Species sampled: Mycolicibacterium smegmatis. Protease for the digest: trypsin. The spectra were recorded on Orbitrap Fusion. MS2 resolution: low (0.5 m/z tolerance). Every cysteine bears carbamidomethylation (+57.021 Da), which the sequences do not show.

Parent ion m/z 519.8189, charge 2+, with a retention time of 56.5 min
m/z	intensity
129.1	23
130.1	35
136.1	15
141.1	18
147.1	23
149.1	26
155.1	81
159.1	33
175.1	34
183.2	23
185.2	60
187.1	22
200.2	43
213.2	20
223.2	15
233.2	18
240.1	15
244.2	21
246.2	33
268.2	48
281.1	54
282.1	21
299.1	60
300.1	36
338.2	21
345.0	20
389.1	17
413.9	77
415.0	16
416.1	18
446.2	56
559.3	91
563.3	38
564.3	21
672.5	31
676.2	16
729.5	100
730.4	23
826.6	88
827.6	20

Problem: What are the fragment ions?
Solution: 175.1 y1, 185.2 a2, 213.2 b2, 246.2 y2, 413.9 y8(2+), 446.2 y4, 559.3 y5, 672.5 y6, 729.5 y7, 730.4 y7 iso1, 826.6 y8, 827.6 y8 iso1

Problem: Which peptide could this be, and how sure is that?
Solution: LVPGILAEAR (very strong)